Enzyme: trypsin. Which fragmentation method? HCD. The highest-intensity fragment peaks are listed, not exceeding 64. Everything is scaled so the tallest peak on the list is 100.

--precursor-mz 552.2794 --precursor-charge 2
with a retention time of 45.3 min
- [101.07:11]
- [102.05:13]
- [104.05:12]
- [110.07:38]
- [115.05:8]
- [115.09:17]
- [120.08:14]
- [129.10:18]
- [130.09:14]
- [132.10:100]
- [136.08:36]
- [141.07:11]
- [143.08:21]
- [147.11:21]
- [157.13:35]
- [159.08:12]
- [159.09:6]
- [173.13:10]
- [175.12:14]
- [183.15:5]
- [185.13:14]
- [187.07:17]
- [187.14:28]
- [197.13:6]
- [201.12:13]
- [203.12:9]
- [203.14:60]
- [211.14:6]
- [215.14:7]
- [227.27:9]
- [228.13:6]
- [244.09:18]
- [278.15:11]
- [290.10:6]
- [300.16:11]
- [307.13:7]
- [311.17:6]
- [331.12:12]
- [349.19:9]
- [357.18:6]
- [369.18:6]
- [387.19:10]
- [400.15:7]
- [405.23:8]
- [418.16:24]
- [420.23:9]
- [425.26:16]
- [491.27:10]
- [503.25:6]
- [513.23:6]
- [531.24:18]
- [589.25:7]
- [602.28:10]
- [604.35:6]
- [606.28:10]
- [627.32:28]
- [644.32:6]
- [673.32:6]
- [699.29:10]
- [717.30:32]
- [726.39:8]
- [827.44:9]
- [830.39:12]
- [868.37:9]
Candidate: ADISSDQIAAI [0.90]
Formula: C46H78N12O19 | Theoretical neutral mass: 1102.5506 Da | Matched intensity: 37% | Neutral mass: 1102.544 Da | Stretches of unproven order: A1-D2, S5-D6
Annotated peaks:
101.07,immonium Q
132.10,y1
159.08,a2
185.13,y2-H2O
187.07,b2
203.14,y2
290.10,internal SSD
300.16,b3
331.12,internal SDQ
357.18,internal DQI
369.18,b4-H2O
387.19,b4
418.16,internal SSDQ
589.25,b6
699.29,b7-H2O
717.30,b7
830.39,b8